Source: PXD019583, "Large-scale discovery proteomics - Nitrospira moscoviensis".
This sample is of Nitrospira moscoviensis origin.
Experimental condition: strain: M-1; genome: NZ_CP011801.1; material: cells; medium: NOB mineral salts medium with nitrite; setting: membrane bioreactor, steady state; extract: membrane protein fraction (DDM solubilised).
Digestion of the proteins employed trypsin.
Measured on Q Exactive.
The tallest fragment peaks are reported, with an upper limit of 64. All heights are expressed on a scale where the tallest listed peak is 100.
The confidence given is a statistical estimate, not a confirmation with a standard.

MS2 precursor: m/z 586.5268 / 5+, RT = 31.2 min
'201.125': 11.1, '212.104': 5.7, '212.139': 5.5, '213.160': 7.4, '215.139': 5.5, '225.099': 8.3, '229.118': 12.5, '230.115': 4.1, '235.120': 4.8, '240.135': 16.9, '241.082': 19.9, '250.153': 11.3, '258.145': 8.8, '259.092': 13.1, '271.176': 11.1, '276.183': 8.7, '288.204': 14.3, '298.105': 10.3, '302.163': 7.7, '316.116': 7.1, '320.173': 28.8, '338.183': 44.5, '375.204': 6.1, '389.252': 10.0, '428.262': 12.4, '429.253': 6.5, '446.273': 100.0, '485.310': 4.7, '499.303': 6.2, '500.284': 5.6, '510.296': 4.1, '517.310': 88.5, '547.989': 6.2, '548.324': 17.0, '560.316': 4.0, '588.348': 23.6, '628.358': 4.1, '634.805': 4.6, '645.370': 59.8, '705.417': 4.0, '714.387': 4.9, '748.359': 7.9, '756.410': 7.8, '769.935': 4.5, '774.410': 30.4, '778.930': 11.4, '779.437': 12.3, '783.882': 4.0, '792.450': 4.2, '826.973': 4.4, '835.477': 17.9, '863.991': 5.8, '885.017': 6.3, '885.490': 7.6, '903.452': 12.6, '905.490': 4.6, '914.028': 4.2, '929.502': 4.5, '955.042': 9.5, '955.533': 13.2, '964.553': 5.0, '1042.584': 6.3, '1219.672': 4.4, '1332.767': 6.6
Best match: ISHPLPFHLKEGTVLVGTVEEGAAGTLR (0.99)
PTMs: none
Chemical formula: C132H214N36O39
Calculated mass: 2927.5869 Da
Error: +3.7 ppm
Explained intensity: 85%
Bond coverage: 17 of 27
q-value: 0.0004
From protein: DUF481 domain-containing protein (NITMOv2_0200, A0A0K2G6T4)
Location: 73-100
Species: Nitrospira moscoviensis
Stretches of unproven order: I1-S2, P4-L5, K10-V14, G17-V19, E21-G22, L27-R28
Assigned peaks: 201.125 [b2], 212.104 [AGT-18 internal], 213.160 [VL internal], 215.139 [TL internal], 225.099 [SH internal], 229.118 [VE internal], 230.115 [AGT internal], 235.120 [HP internal], 240.135 [KE-18 internal], 241.082 [EE-18 internal], 250.153 [y5-18^2+], 258.145 [KE internal], 259.092 [EE internal], 271.176 [y2-17], 288.204 [y2], 298.105 [EEG-18 internal], 316.116 [EEG internal], 320.173 [b3-18], 338.183 [b3], 389.252 [y3], 428.262 [y4-18], 446.273 [y4], 499.303 [y5-18], 500.284 [y5-17], 517.310 [y5], 548.324 [b5], 588.348 [y6], 645.370 [b6], 756.410 [y8-18], 769.935 [b14-18^2+], 774.410 [y8], 778.930 [b14^2+], 779.437 [b14^2+ isotope], 792.450 [b7], 835.477 [b15^2+], 885.017 [b16^2+], 903.452 [y9], 929.502 [b8], 955.042 [b18-18^2+], 955.533 [b18-17^2+], 1042.584 [b9]